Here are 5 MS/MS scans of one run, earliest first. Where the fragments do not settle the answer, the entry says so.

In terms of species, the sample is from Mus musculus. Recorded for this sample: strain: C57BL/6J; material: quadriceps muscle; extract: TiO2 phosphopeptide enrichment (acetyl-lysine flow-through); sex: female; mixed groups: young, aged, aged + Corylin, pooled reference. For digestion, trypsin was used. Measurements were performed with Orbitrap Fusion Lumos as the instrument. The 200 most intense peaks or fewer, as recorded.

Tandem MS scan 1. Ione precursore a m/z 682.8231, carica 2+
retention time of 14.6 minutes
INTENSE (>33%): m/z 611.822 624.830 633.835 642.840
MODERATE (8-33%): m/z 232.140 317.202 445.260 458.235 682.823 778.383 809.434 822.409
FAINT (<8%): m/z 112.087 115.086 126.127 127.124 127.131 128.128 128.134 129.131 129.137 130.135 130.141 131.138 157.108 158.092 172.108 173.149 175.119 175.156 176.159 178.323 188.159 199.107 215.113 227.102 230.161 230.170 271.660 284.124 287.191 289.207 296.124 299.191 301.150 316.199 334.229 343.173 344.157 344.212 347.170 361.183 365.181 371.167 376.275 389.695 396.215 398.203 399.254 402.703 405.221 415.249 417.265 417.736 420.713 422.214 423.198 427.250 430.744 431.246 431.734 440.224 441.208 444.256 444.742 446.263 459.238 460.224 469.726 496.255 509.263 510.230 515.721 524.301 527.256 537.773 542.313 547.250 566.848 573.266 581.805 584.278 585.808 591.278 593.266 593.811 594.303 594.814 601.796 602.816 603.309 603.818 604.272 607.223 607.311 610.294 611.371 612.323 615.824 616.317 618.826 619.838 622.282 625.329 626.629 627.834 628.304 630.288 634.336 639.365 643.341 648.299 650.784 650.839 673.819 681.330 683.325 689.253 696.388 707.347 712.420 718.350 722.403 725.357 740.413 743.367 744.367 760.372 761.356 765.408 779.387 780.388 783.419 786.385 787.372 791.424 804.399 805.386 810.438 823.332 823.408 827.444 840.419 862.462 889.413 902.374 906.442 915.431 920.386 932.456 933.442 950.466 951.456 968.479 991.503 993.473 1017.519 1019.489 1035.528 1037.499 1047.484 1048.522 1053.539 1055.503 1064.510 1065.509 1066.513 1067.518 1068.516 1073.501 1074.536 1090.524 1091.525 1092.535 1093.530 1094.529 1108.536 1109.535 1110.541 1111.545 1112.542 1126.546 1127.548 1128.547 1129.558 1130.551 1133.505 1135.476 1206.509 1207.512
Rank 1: [TMT6plex]-SQPPTS[Phospho]PEGR
Probability: 99%
Fragment ions:
112.09	R-NH3 immonium
126.13	reporter ion
127.12	reporter ion
127.13	reporter ion
128.13	reporter ion
128.13	reporter ion
129.13	reporter ion
129.14	reporter ion
130.14	reporter ion
130.14	reporter ion
131.14	reporter ion
157.11	y1-H2O
158.09	y1-NH3
175.12	y1
199.11	PT internal
215.11	y2-NH3
227.10	PE internal
230.17	whole tag
232.14	y2
284.12	PEG internal
289.21	a1
317.20	b1
343.17	y3-H2O
344.16	y3-NH3
361.18	y3
417.27	a2
427.25	b2-H2O
440.22	y4-H2O
441.21	y4-NH3
445.26	b2
446.26	b2 iso1
458.24	y4
459.24	y4 iso1
515.72	y9-H2O++
524.30	b3-H2O
527.26	y5-H3PO4
542.31	b3
607.22	y5-H2O
611.37	a4
628.30	y6-H3PO4
633.84	prec-H3PO4++
634.34	prec-H3PO4++ iso1
639.37	b4
673.82	prec-H2O++
682.82	prec++
683.33	prec++ iso1
689.25	PPTS[Phospho]PE internal
712.42	a5
722.40	b5-H2O
725.36	y7-H3PO4
740.41	b5
809.43	b6-H3PO4
810.44	b6-H3PO4 iso1
822.41	y8-H3PO4
823.33	y7
823.41	y8-H3PO4 iso1
902.37	y8-H2O
920.39	y8
950.47	y9-H3PO4
1035.53	b8-H3PO4
1133.51	b8

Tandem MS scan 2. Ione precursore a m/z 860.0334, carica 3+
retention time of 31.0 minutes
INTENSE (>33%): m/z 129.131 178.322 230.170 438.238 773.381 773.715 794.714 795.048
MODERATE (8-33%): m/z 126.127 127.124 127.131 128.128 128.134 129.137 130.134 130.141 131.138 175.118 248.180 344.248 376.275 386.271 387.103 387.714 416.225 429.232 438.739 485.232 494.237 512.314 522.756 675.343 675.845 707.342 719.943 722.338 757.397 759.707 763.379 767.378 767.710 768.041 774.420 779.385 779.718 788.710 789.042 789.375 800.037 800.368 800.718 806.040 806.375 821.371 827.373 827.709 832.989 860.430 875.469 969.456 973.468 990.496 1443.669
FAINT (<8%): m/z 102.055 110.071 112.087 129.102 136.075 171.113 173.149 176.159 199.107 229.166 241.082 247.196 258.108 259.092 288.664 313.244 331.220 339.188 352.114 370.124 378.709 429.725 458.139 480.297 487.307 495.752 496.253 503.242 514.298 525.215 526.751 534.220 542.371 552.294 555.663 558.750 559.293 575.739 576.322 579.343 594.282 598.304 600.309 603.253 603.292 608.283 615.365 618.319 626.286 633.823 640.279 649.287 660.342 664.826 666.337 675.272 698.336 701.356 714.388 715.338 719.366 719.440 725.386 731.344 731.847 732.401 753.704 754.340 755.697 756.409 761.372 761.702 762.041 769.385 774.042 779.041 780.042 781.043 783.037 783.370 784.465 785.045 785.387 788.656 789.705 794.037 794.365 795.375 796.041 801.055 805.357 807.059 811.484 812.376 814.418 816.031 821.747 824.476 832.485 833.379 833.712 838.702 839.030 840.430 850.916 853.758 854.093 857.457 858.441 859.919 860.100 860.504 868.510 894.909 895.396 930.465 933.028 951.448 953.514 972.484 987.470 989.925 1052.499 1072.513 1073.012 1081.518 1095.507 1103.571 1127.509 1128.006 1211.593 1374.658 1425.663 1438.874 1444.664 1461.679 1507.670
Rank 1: [TMT6plex]-RGS[Phospho]GSS[Phospho]EDM[Oxidation]YLDTPTSASRR
Probability: 35%
Could also be: [TMT6plex]-RGSGS[Phospho]S[Phospho]EDM[Oxidation]YLDTPTSASRR, 15%; [TMT6plex]-RGS[Phospho]GSSEDM[Oxidation]Y[Phospho]LDTPTSASRR, 15%; [TMT6plex]-RGSGS[Phospho]SEDM[Oxidation]Y[Phospho]LDTPTSASRR, 10%
Fragment ions for the leading candidate:
102.06	E immonium
112.09	R-NH3 immonium
126.13	reporter ion
127.12	reporter ion
127.13	reporter ion
128.13	reporter ion
128.13	reporter ion
129.13	reporter ion
129.14	reporter ion
130.13	reporter ion
130.14	reporter ion
131.14	reporter ion
136.08	Y immonium
175.12	y1
230.17	whole tag
288.66	y5++
331.22	y2
339.19	y6++
378.71	y7-H2O++
386.27	b1
387.71	y7++
429.23	y8-H2O++
429.73	y8-NH3++
438.24	y8++
438.74	y8++ iso1
495.75	y9++
496.25	y9++ iso1
512.31	b3-H3PO4
534.22	b8-H3PO4++
552.29	y10++
559.29	y5-NH3
576.32	y5
600.31	PTSASR internal
633.82	y11++
660.34	y6-NH3
675.34	y12-CH4SO++
675.85	y12-CH4SO++ iso1
698.34	y12-H2O++
707.34	y12++
754.34	b5
756.41	y7-H2O
757.40	y7-NH3
774.42	y7
827.37	prec-H3PO4+++
827.71	prec-H3PO4+++ iso1
838.70	prec-CH4SO+++
839.03	prec-CH4SO+++ iso1
857.46	y8-H2O
875.47	y8
972.48	y9-H2O
973.47	y9-NH3
990.50	y9
1103.57	y10

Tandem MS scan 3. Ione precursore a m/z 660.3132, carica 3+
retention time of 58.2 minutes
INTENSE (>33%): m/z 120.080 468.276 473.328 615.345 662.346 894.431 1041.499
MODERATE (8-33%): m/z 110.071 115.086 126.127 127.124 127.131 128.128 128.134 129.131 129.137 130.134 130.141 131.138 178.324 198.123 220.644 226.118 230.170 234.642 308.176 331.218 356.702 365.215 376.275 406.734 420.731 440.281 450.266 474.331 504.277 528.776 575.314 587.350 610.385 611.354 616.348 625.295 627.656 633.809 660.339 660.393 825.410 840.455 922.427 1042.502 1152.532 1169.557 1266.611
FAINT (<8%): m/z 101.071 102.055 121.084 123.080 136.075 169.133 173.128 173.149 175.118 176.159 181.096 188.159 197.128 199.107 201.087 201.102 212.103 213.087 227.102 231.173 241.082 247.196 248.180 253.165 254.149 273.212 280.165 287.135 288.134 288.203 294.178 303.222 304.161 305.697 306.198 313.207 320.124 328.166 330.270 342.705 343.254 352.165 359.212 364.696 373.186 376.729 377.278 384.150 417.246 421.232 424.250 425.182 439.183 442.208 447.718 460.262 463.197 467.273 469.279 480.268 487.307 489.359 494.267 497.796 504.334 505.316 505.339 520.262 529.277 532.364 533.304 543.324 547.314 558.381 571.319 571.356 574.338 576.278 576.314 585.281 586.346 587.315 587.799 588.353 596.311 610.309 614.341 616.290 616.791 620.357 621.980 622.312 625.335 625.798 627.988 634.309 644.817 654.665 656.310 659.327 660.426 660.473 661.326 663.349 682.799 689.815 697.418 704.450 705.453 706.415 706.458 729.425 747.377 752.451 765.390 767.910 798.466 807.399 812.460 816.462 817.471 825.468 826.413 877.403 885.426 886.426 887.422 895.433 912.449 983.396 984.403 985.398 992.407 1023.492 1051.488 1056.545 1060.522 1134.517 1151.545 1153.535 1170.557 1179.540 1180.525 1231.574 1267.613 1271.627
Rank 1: [TMT6plex]-THFPQFS[Phospho]YSASIRE
Probability: 99%
Fragment ions:
101.07	Q immonium
102.06	E immonium
110.07	H immonium
120.08	F immonium
121.08	F immonium iso1
126.13	reporter ion
127.12	reporter ion
127.13	reporter ion
128.13	reporter ion
128.13	reporter ion
129.13	reporter ion
129.14	reporter ion
130.13	reporter ion
130.14	reporter ion
131.14	reporter ion
136.08	Y immonium
198.12	PQ-CO internal
226.12	PQ internal
230.17	whole tag
231.17	whole tag iso1
234.64	b2++
287.14	y2-NH3
303.22	a1
304.16	y2
308.18	b3++
331.22	b1
356.70	b4++
373.19	FPQ internal
417.25	y3
420.73	b5++
421.23	b5++ iso1
440.28	a2
447.72	y8-H3PO4++
450.27	b2-H2O
468.28	b2
469.28	b2 iso1
494.27	b6++
504.28	y4
528.78	b7-H3PO4++
529.28	b7-H3PO4++ iso1
575.31	y5
576.31	y5 iso1
585.28	y10-H3PO4++
587.35	a3
588.35	a3 iso1
610.31	b8-H3PO4++
615.35	b3
616.35	b3 iso1
627.66	prec-H3PO4+++
627.99	prec-H3PO4+++ iso1
633.81	y11-H3PO4++
634.31	y11-H3PO4++ iso1
662.35	y6
663.35	y6 iso1
682.80	y11++
807.40	y7-H2O
812.46	a5
825.41	y7
826.41	y7 iso1
840.46	b5
894.43	y8-H3PO4
895.43	y8-H3PO4 iso1
992.41	y8
1041.50	y9-H3PO4
1042.50	y9-H3PO4 iso1
1056.55	b7-H3PO4
1169.56	y10-H3PO4
1170.56	y10-H3PO4 iso1
1266.61	y11-H3PO4
1267.61	y11-H3PO4 iso1

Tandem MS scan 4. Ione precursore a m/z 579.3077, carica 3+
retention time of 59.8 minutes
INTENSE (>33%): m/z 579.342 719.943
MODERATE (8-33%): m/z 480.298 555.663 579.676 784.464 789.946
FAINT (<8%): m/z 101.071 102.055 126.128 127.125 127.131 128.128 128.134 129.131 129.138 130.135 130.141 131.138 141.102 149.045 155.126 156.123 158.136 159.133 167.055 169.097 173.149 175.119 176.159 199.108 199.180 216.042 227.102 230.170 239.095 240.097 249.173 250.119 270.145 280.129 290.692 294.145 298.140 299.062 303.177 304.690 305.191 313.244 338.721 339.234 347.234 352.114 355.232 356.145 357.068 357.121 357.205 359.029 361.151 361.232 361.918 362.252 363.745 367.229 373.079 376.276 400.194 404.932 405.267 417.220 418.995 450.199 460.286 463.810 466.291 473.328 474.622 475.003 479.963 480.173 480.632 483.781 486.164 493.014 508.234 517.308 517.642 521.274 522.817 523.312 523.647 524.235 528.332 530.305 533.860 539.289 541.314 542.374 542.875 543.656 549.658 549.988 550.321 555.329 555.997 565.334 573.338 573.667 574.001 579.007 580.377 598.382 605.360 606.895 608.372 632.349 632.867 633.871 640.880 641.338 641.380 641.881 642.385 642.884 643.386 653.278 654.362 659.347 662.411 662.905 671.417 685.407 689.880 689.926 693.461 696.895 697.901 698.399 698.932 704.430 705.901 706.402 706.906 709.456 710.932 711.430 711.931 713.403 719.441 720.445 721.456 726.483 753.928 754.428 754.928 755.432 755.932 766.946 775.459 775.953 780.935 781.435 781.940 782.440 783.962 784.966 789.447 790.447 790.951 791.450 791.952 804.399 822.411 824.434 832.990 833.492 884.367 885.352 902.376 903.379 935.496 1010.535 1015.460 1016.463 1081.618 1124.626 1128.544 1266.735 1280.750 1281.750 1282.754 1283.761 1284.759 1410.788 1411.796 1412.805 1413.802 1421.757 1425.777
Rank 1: [TMT6plex]-HLQIIY[Phospho]EINQR
Probability: 90%
Fragment ions:
101.07	Q immonium
102.06	E immonium
126.13	reporter ion
127.13	reporter ion
127.13	reporter ion
128.13	reporter ion
128.13	reporter ion
129.13	reporter ion
129.14	reporter ion
130.14	reporter ion
130.14	reporter ion
131.14	reporter ion
175.12	y1
216.04	Y(ph) immonium
230.17	whole tag
303.18	y2
304.69	b3++
305.19	b3++ iso1
339.23	a1
361.23	b4++
367.23	b1
400.19	y3-NH3
417.22	y3
508.23	y7++
530.31	y4
539.29	b6++
608.37	b3
641.34	y5-H2O
659.35	y5
704.43	b4-NH3
884.37	y6-H2O
885.35	y6-NH3
902.38	y6
903.38	y6 iso1
1015.46	y7
1016.46	y7 iso1
1128.54	y8

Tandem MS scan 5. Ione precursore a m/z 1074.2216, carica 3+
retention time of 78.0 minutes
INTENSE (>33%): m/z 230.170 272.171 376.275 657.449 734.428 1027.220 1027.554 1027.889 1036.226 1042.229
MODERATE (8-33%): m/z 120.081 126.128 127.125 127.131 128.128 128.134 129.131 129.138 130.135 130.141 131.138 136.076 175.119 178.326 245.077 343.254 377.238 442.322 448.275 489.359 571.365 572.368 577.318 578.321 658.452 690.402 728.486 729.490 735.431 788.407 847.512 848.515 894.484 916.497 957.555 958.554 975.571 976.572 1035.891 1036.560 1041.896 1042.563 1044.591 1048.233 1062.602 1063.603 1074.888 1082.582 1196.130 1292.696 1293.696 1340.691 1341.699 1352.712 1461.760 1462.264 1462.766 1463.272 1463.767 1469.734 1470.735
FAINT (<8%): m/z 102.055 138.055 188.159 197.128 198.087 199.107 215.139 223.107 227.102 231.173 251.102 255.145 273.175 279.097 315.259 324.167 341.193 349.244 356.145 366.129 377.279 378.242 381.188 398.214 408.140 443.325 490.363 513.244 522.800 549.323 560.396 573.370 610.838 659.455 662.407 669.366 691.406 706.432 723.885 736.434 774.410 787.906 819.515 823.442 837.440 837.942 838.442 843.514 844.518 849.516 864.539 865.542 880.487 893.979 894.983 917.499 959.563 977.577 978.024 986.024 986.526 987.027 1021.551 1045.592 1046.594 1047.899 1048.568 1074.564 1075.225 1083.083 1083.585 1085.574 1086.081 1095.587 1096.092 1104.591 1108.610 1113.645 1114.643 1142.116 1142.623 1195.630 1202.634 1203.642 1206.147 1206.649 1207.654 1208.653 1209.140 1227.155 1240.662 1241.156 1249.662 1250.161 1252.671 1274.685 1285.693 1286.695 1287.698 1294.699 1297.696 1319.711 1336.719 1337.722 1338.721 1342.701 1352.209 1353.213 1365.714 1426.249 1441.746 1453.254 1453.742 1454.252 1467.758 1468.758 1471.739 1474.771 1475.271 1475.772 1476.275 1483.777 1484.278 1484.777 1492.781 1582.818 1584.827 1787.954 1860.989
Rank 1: [TMT6plex]-FAELPEFRPEEVLPSPTLQSLATS[Phospho]PR
Probability: 60%
Could also be: [TMT6plex]-FAELPEFRPEEVLPSPTLQS[Phospho]LATSPR, 25%
Fragment ions for the leading candidate:
102.06	E immonium
120.08	F immonium
126.13	reporter ion
127.13	reporter ion
127.13	reporter ion
128.13	reporter ion
128.13	reporter ion
129.13	reporter ion
129.14	reporter ion
130.14	reporter ion
130.14	reporter ion
131.14	reporter ion
175.12	y1
230.17	whole tag
231.17	whole tag iso1
255.15	y2-NH3
272.17	y2
273.18	y2 iso1
341.19	y3-H3PO4
349.24	a1
377.24	b1
378.24	b1 iso1
448.28	b2
549.32	a3
577.32	b3
578.32	b3 iso1
662.41	a4
690.40	b4
691.41	b4 iso1
787.91	b11++
788.41	b11++ iso1
837.44	b12++
837.94	b12++ iso1
838.44	b12++ iso2
893.98	b13++
916.50	b6
917.50	b6 iso1
986.02	b15++
986.53	b15++ iso1
987.03	b15++ iso2
1202.63	b8-NH3
1203.64	b8-NH3 iso1
1336.72	y13-H3PO4
1337.72	y13-H3PO4 iso1
1338.72	y13-H3PO4 iso2
1426.25	b24-H3PO4++
1474.77	b25-H3PO4++
1475.27	b25-H3PO4++ iso1
1475.77	b25-H3PO4++ iso2
1476.28	b25-H3PO4++ iso3